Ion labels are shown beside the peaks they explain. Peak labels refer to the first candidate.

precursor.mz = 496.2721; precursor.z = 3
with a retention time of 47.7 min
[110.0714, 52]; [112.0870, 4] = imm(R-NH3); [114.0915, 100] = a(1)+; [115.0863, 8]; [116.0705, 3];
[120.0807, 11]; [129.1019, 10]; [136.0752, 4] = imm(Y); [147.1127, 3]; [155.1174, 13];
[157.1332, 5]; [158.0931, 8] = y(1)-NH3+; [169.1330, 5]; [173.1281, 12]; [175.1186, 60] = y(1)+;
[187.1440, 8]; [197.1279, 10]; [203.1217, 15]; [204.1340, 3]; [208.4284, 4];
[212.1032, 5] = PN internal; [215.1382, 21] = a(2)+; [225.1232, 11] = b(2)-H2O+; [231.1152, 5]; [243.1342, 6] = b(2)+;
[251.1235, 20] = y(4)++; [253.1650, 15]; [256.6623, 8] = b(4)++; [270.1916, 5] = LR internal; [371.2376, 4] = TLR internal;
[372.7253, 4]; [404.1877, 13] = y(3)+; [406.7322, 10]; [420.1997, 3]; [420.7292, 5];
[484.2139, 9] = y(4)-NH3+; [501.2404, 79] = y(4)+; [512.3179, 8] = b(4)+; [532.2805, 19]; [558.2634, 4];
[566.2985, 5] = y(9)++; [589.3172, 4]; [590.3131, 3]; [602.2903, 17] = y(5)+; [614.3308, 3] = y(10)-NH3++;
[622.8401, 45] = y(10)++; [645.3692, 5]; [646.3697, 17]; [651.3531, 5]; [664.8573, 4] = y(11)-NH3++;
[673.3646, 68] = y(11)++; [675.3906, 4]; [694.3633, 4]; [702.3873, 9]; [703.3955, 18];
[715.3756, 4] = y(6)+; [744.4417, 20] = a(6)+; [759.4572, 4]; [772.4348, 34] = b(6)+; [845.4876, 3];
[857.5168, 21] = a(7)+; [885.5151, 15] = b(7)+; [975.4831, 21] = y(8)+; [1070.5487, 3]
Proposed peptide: (+42.01)-VTLRPYLTPNDR (85%)
PTMs: acetylation on the N-terminus
Monoisotopic mass: 1485.7940 Da
Precursor error: +0.3 ppm
Share of listed intensity explained: 67%
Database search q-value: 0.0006
Protein: Aminopeptidase N (ANPEP, P15144)
Protein positions: 87-98
Taxon: Homo sapiens
Precursor neutral mass: 1485.794 Da

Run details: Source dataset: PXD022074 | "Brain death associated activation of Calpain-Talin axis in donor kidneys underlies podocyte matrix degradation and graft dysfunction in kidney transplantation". The sample analysed here came from Homo sapiens. The sample: run type: fraction series; material: kidney cortex biopsy, pooled; fraction: gel slice 06. Proteolytic enzyme: trypsin. Mass spectrometer used: Q Exactive HF.